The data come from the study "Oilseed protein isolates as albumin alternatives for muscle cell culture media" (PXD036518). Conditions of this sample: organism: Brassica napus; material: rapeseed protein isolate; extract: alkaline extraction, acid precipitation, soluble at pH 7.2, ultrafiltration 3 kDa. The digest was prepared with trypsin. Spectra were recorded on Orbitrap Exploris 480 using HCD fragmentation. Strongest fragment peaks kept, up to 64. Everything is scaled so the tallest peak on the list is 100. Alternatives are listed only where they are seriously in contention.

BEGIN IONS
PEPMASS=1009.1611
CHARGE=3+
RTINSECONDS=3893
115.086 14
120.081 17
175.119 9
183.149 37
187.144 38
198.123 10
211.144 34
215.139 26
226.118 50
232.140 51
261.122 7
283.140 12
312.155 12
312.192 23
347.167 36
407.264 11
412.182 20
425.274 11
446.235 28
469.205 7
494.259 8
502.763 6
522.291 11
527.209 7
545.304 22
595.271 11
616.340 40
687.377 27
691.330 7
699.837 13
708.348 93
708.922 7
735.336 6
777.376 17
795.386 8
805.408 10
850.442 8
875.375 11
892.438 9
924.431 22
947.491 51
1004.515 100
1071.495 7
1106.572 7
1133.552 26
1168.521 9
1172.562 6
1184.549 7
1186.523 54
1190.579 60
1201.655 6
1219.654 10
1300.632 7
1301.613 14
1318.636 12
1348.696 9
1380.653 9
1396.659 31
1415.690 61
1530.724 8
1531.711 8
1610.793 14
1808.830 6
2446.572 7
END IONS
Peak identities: y1 +R = 175.119, y2 +G = 232.140, y3 +D = 347.167, y4 +V = 446.235, y5 +V = 545.304, y6 +A = 616.340, y7 +A = 687.377, y8 +Y = 850.442, y9 +P = 947.491, y10 +G = 1004.515, y10²⁺ = 502.763, y11 +E = 1133.552, y12 +G = 1190.579, y13 +Q = 1318.636, y14 +P = 1415.690, y14²⁺ = 708.348, y15 +D = 1530.724, b2 +TI = 215.139, b3 +P = 312.192, b4 +I = 425.274, b11 = 1106.572, b12 +I = 1219.654, b13 +E = 1348.696, b15 +FD = 1610.793, y12-H2O = 1172.562, y13-H2O = 1300.632, y13-NH3 = 1301.613, y14-NH3²⁺ = 699.837, b4-H2O = 407.264, b12-H2O = 1201.655, a2 = 187.144, internal-IP-CO = 183.149, internal-PQ-CO = 198.123, internal-IP = 211.144, internal-PQ = 226.118, internal-PY = 261.122, internal-PQG = 283.140, internal-PVD = 312.155, internal-PQGE = 412.182, internal-PQGEG = 469.205, internal-PIPVD = 522.291, internal-PVDGPE = 595.271, imm. F = 120.081
Candidate peptides:
  TIPIPVDGPESIEFDPQGEGPYAAVVDGR - 99%
Modified residues: none | Formula: C135H205N33O46 | Monoisotopic mass: 3024.4716 Da | Cleavages seen: 21 of 28